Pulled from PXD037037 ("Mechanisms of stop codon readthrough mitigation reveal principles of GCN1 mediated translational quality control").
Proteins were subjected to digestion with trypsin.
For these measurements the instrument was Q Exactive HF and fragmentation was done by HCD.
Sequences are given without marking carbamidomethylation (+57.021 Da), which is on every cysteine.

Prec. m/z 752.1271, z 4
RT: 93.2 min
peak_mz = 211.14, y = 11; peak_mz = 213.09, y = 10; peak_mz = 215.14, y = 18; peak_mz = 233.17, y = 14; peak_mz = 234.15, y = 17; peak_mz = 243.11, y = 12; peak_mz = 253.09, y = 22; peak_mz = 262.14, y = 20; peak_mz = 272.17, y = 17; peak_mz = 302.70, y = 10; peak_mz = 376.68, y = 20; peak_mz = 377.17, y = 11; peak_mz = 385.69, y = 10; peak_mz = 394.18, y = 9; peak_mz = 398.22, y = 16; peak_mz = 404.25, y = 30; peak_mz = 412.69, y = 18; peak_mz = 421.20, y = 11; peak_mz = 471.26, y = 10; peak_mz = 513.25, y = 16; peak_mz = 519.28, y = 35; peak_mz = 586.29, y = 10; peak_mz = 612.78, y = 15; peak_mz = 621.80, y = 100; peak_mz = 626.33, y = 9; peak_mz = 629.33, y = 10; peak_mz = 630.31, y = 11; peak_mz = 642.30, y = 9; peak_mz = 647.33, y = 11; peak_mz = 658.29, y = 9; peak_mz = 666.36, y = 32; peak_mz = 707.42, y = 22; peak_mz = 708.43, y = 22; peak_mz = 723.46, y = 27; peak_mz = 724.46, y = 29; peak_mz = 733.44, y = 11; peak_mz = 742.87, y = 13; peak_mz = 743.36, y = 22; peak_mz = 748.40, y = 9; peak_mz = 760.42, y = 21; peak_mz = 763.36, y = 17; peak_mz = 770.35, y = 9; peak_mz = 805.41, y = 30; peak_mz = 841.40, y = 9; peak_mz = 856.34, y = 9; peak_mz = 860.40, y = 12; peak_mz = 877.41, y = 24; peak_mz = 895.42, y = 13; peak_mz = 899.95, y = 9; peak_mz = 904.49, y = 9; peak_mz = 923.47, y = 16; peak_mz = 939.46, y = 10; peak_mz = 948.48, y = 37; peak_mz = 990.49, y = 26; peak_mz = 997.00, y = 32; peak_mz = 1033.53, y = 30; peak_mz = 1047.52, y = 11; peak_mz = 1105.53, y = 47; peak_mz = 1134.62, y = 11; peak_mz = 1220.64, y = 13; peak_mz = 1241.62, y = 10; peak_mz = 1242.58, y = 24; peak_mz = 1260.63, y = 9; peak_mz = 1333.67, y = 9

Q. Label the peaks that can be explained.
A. y2 (234.15), b6-H2O(2+) (376.68), b6-NH3(2+) (377.17), b6(2+) (385.69), b3 (394.18), y4 (404.25), b7-NH3(2+) (412.69), b7(2+) (421.20), y5 (519.28), y6-H2O (629.33), y6-NH3 (630.31), b5 (642.30), y6 (647.33), y7 (760.42), b6 (770.35), b7 (841.40), b8-NH3 (895.42), y16(2+) (899.95), y8 (923.47), y17-H2O(2+) (939.46), y17(2+) (948.48), y18(2+) (997.00), y19(2+) (1047.52), y11 (1220.64)

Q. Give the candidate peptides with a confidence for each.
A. QQHFTQAATPPPTNHESPLYLQN(deam)GLSK
P(correct): 0.98

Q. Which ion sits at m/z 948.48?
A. m/z: 948.48 | Ion: y17(2+) | Description: the last 17 residues (PPTNHESPLYLQNGLSK), charge 2+

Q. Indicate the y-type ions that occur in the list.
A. y2, y4, y5, y6, y7, y8, y11, y16, y17, y18 and y19.

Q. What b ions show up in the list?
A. b3, b5, b6 and b7.

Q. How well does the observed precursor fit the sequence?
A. Taking 752.1243 as the calculated m/z, the error equals +3.8 ppm.